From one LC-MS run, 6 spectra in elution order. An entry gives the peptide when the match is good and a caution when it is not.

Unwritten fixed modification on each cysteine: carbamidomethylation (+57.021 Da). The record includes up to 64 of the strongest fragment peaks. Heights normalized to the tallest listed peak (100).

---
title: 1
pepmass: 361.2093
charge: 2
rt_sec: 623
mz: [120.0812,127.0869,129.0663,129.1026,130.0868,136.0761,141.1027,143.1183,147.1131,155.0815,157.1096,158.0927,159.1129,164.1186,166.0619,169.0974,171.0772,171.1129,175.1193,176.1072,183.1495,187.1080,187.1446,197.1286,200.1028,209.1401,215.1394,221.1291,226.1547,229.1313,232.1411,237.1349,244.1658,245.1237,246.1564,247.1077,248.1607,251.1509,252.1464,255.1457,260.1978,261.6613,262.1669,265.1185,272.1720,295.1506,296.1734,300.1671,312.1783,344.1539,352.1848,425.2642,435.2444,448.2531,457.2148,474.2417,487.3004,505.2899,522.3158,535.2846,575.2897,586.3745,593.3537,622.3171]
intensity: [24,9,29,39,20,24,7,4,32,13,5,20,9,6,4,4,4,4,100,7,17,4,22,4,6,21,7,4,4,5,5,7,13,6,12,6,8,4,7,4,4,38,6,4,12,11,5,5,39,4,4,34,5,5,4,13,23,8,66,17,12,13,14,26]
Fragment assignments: b2 129.0663, int(AP-CO) 141.1027, y1-H2O 157.1096, y1-NH3 158.0927, int(AP) 169.0974, y1 175.1193, b3 200.1028, int(IH) 251.1509, y4(2+) 261.6613, y2-NH3 295.1506, y2 312.1783, y3 425.2642, y4-NH3 505.2899, y4 522.3158, y5 593.3537
Candidates, best first:
  GAAPIHR	0.80

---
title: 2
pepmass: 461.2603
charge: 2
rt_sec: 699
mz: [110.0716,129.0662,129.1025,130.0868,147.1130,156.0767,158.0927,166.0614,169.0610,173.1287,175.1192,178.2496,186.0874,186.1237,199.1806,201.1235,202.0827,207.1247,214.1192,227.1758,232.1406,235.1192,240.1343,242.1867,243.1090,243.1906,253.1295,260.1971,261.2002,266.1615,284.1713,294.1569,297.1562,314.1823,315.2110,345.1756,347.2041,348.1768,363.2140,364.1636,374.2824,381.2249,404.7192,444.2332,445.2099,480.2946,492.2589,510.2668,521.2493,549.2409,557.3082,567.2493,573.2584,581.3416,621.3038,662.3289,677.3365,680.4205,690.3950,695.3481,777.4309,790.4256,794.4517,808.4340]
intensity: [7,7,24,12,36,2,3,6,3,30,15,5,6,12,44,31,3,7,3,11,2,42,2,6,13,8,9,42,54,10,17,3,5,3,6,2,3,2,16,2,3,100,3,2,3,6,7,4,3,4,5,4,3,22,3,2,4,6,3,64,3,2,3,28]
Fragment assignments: H immonium 110.0716, y1-H2O 129.1025, y1-NH3 130.0868, y1 147.1130, int(GQ-CO) 158.0927, int(GQ) 186.0874, a2 199.1806, int(PH-CO) 207.1247, b2 227.1758, int(PH) 235.1192, y2-H2O 266.1615, y2 284.1713, y6(2+) 348.1768, y3-H2O 363.2140, int(EPH) 364.1636, y3 381.2249, y7(2+) 404.7192, y4-H2O 492.2589, y4 510.2668, y5-NH3 621.3038, y6-H2O 677.3365, y6 695.3481, y7-H2O 790.4256, y7 808.4340
Candidates, best first:
  ILGQEPHK	0.98
Molecular formula: C41H68N12O12 | Calculated mass: 920.5080 Da | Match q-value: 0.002 | Order not fixed by the main ion series: G3-Q4
Likely co-fragmented peptide: GANVTVPHK, charge 2, m/z 461.76; its peaks: b2 129.0662, b3 243.1090, y4 480.2946, y5 581.3416, y7 794.4517

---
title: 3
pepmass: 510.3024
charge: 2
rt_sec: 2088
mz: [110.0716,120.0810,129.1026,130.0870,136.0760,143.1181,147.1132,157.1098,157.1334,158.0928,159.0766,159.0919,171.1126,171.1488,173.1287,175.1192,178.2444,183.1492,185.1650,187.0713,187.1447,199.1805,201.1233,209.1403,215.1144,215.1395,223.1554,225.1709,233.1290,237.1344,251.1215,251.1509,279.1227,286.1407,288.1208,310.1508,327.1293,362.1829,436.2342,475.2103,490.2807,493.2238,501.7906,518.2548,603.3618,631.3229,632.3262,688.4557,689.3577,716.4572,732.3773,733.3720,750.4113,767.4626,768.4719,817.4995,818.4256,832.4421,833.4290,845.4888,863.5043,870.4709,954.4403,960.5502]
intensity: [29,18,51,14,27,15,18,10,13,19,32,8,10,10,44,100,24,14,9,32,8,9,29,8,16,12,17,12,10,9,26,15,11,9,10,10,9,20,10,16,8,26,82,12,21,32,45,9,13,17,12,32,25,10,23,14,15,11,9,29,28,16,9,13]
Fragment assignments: Y immonium 136.0760, y1-H2O 157.1098, y1-NH3 158.0928, y1 175.1192, b4 490.2807, p-NH3(2+) 501.7906, b5 603.3618, a6 688.4557, b6 716.4572, y6 750.4113, a7 817.4995, b7 845.4888, y7 863.5043
Candidates, best first:
  RIYGILER	0.90
Molecular formula: C46H78N14O12 | Calculated mass: 1018.5924 Da | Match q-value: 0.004 | Order not fixed by the main ion series: Y3-G4

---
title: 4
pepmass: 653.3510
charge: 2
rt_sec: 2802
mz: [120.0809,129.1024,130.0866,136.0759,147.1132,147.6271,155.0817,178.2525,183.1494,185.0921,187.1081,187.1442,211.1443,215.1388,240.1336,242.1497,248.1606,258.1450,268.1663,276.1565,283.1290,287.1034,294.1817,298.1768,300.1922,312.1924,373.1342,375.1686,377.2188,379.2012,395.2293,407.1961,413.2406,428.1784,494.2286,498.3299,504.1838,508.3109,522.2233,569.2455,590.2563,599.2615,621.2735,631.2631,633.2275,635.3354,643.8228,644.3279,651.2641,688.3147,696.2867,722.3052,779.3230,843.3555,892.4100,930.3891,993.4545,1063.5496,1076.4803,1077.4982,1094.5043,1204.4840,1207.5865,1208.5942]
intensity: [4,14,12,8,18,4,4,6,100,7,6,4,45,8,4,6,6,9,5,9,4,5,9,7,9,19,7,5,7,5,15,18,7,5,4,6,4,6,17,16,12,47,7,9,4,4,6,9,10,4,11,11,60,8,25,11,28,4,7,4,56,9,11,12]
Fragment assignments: nothing assigned
Candidates, best first: not identified

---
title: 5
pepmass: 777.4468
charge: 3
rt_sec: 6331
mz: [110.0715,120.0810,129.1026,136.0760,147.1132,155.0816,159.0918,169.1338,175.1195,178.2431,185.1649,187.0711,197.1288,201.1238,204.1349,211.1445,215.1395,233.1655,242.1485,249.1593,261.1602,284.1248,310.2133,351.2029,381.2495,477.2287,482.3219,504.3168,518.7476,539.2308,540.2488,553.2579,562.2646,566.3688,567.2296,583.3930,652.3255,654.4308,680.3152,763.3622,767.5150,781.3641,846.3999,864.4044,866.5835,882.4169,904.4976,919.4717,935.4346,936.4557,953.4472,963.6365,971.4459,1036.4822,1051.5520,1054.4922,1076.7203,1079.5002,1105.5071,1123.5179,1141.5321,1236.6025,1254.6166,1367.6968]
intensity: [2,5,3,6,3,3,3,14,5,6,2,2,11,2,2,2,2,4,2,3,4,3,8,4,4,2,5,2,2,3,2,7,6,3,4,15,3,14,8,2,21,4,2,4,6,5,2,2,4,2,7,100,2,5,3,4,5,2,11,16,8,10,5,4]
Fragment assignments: H immonium 110.0715, W immonium 159.0918, int(PV-CO) 169.1338, y1 175.1195, b2 187.0711, int(PV) 197.1288, int(SI) 201.1238, int(IP) 211.1445, int(LT) 215.1395, int(IPV) 310.2133, int(PVLA) 381.2495, b9(2+) 477.2287, y9(2+) 482.3219, b10-H2O(2+) 518.7476, b11-H2O(2+) 562.2646, y5-NH3 566.3688, b5 567.2296, y5 583.3930, a6 652.3255, y6 654.4308, b6 680.3152, y7 767.5150, b7 781.3641, b8-H2O 864.4044, y8 866.5835, b8 882.4169, b9-H2O 935.4346, b9 953.4472, y9 963.6365, b10-H2O 1036.4822, b10 1054.4922, y10 1076.7203, b11-H2O 1123.5179, b11 1141.5321, b12-H2O 1236.6025, b12 1254.6166, b13 1367.6968
Candidates, best first:
  ADWGHLTTATSIIPVLAPVLVR	0.99
Molecular formula: C108H176N28O29 | Calculated mass: 2329.3158 Da | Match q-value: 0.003 | Protein match: DUF177 domain-containing protein (Moth_0941, Q2RJY2) | Protein positions: 23-44 | Order not fixed by the main ion series: A1-D2, W3-H5, P18-V21

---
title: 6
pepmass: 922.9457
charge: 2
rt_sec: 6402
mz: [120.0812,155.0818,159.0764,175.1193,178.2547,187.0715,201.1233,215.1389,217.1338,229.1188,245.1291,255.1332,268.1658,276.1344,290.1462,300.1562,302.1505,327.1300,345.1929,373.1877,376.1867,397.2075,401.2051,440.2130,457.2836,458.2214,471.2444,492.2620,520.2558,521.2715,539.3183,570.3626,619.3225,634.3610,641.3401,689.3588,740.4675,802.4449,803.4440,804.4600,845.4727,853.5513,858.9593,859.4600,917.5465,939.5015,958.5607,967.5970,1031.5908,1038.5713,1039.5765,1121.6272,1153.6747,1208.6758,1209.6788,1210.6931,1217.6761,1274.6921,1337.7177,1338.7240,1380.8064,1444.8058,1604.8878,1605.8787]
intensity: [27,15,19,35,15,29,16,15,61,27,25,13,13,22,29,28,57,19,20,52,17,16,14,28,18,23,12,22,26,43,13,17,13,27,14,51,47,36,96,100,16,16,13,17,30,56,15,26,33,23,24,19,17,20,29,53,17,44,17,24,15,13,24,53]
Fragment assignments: F immonium 120.0812, y1 175.1193, y7 845.4727, y8 958.5607, y9 1121.6272, y11-H2O 1337.7177, y11-H2O M+1 1338.7240
Candidates, best first:
  DMQDSFYITEDVLLR	0.25
  DMQDSFYLTEDVLLR	0.25
Likely co-fragmented peptide: DALTGLGWNIGLLM[Oxidation]QVK, charge 2, m/z 923.00; its peaks: b2 187.0715, b3 300.1562, b4 401.2051, b5 458.2214, y4 521.2715, y5 634.3610, y7 804.4600, y8 917.5465, y9 1031.5908, y10 1217.6761, y11 1274.6921, y13 1444.8058

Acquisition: The analysed material came from Moorella thermoacetica ATCC 39073. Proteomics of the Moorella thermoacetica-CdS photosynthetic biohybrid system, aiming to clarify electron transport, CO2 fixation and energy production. Sample conditions: strain: ATCC 39073. Enzymatic digestion was performed using trypsin. The peptide ions were fragmented by HCD; the mass spectrometer was Orbitrap Fusion Lumos.